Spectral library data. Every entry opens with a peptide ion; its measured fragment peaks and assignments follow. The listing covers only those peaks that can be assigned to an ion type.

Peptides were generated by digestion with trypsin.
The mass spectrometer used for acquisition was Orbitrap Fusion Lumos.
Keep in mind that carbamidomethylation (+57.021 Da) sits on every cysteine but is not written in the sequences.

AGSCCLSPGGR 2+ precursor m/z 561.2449
[129.065,7] [b2+]
[133.043,16] [imm. C(cam)]
[145.060,3] [int GS]
[175.118,4] [y1+]
[215.113,8] [y2-NH3+]
[216.097,6] [b3+]
[220.075,3] [int SC-CO]
[230.058,3] [int SC-H2O]
[248.069,9] [int SC]
[289.160,6] [y3+]
[321.067,6] [int CC]
[358.115,4] [b4-H2O+]
[369.187,8] [y4-NH3+]
[386.214,93] [y4+]
[408.099,5] [int SCC]
[434.151,3] [int CCL]
[444.693,6] [y8-H2O++]
[473.246,100] [y5+]
[516.720,3] [y10-H2O++]
[518.153,3] [b5-H2O+]
[552.233,3] [parent-H2O++]
[586.329,69] [y6+]
[746.360,92] [y7+]
[906.390,40] [y8+]
[993.419,7] [y9+]
Confidence: 99%

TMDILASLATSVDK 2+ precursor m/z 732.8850
[129.102,3] [y1-H2O+]
[147.112,3] [y1+]
[201.123,12] [int SL]
[205.100,44] [a2+]
[229.118,6] [int DI]
[233.095,22] [b2+]
[247.074,8] [int MD]
[262.140,10] [y2+]
[330.113,5] [b3-H2O+]
[348.122,100] [b3+]
[361.204,6] [y3+]
[433.211,11] [a4+]
[448.241,17] [y4+]
[461.208,10] [b4+]
[549.284,18] [y5+]
[620.325,15] [y6+]
[820.438,39] [y8+]
[873.459,4] [y9-H2O+]
[891.479,68] [y9+]
[1004.561,65] [y10+]
[1117.652,11] [y11+]
[1232.662,19] [y12+]
Confidence: 99%

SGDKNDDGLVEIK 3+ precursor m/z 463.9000
[117.066,16] [a2+]
[129.102,48] [y1-H2O+]
[130.086,19] [y1-NH3+]
[145.060,22] [b2+]
[147.112,49] [y1+]
[201.123,10] [int VE-CO]
[229.118,33] [int VE]
[242.186,6] [y2-H2O+]
[244.129,8] [int DK]
[244.657,7] [y4++]
[260.196,77] [y2+]
[342.201,9] [int LVE]
[371.228,49] [y3-H2O+]
[389.238,32] [y3+]
[399.224,12] [int GLVE]
[473.197,7] [int DKND]
[488.307,100] [y4+]
[502.221,11] [b5+]
[600.231,6] [b6-NH3+]
[617.251,24] [b6+]
[658.413,35] [y6+]
[771.281,6] [b8-H2O+]
[772.271,10] [b8-NH3+]
[789.301,36] [b8+]
[884.372,8] [b9-H2O+]
[1002.506,10] [y9+]
Confidence: 99%